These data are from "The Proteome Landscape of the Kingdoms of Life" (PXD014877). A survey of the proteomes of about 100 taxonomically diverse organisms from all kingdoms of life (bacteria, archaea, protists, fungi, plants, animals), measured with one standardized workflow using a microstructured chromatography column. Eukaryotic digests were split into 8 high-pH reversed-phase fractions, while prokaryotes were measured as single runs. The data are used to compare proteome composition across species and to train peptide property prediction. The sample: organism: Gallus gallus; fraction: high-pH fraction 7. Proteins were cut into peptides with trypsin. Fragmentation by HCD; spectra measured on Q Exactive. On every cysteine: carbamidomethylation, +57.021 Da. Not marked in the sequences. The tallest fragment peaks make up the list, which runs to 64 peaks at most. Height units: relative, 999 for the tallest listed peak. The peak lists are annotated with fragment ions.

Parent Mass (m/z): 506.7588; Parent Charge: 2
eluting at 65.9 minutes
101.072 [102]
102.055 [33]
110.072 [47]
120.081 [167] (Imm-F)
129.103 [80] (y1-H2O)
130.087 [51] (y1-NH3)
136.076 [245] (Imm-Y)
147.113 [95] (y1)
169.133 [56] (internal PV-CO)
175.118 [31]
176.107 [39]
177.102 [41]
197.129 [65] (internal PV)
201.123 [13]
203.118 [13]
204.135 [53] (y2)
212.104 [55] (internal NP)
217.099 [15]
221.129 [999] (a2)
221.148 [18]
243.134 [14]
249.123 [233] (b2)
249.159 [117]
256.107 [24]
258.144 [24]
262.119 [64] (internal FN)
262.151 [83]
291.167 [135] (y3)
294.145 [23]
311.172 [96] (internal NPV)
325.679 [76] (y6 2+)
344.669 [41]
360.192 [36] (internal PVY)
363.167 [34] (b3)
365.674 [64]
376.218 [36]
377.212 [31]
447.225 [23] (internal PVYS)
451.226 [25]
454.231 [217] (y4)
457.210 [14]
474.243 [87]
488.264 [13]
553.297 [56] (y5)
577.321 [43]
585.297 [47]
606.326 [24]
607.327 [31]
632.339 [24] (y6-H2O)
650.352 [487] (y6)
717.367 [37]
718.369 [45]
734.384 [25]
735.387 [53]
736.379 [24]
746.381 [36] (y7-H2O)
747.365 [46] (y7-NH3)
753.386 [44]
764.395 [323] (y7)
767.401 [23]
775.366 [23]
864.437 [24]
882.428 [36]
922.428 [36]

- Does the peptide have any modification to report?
  No modification to report.

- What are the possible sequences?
  TFNPVYSGK
Estimated confidence: 99%

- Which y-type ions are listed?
  y1, y2, y3, y4, y5, y6 and y7.

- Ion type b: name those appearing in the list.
  b2 and b3.

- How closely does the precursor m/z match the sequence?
  Using the theoretical m/z of 506.7585, one obtains an error of +0.5 ppm.